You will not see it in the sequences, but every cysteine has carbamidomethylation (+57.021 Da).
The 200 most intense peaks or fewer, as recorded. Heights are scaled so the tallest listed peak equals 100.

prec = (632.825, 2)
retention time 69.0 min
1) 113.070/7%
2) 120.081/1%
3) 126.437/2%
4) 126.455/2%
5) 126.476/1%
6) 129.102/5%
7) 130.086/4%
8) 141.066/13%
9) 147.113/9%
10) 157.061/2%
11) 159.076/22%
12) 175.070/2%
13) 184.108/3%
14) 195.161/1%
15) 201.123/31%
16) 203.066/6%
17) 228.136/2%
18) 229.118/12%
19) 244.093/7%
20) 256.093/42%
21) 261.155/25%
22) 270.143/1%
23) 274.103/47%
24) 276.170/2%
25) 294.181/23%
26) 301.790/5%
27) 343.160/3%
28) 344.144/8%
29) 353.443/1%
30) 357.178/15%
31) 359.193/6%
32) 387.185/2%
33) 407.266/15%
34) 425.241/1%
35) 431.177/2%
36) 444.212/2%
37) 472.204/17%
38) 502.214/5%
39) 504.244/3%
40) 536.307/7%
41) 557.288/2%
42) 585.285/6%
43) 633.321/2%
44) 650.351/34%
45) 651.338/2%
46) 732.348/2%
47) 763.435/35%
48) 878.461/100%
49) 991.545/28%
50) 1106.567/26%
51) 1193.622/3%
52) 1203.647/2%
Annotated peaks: y7 = 878.461, b3 = 274.103, b3-H2O = 256.093, y6 = 763.435, y5 = 650.351, internal DL-CO = 201.123, y8 = 991.545, y9 = 1106.567, y2 = 294.181, b2 = 159.076, internal DINE = 472.204, internal INE = 357.178, y3 = 407.266, b2-H2O = 141.066, internal DL = 229.118, y1 = 147.113, internal DLD = 344.144, internal NE = 244.093, y4 = 536.307, internal SD = 203.066, a4 = 359.193, y1-H2O = 129.102, b5 = 502.214, y1-NH3 = 130.086, internal NELF = 504.244, internal DIN = 343.160, internal SDLD = 431.177, b4 = 387.185, y2-H2O = 276.170, internal IN = 228.136, internal SD-CO = 175.070, imm F = 120.081
Ranking:
  ASDLDINELFK | 99%
Matched intensity: 88%; Bond coverage: 9 of 10; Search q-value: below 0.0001; Protein: MPN domain-containing protein (SMACR_02307, A0A8S9A0N4); Position in protein: 111-121; Species: Sordaria macrospora; Observed mass: 1263.635 Da; Residues the ladder does not order: A1-S2

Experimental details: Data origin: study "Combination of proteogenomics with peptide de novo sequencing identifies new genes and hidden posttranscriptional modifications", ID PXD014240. The biological source of the sample is Sordaria macrospora. Sample details: strain: R19027 (wild type); genotype: wild type; genome: PRJNA391581; material: mycelium; time: 7 days; medium: BMM liquid medium; method: trypsin digestion, pH 8. Protease: trypsin.